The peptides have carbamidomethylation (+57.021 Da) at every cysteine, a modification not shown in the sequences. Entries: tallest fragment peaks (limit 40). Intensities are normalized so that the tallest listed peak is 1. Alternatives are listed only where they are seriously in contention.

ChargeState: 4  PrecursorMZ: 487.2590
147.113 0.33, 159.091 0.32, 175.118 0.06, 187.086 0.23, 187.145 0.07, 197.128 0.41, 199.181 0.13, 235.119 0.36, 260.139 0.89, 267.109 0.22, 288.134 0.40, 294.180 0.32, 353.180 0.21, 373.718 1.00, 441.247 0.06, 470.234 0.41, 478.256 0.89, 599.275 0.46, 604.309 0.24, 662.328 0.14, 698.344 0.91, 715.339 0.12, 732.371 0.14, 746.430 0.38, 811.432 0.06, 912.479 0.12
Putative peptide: TWQPHITVATIVEHEGK
Probability: 0.90
Molecular formula: C88H136N24O26 | Monoisotopic mass: 1945.0058 Da | Bonds covered: 7 of 16 | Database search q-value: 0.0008
Ion assignments:
y1 147.113
imm. W 159.091
int PH 235.119
a2 260.139
int EH 267.109
b2 288.134
y4 470.234
y5 599.275
y6 698.344
y7 811.432
y8 912.479

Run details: Biological source: Pseudomonas putida KT2440. Recorded for this sample: strain: PaW85 (KT2440 isogenic); material: whole cells; genotype: truA deletion; medium: M9 glucose + casamino acids; time: mid-log phase. Digestion protease: trypsin. The instrument in this experiment was LTQ Orbitrap XL.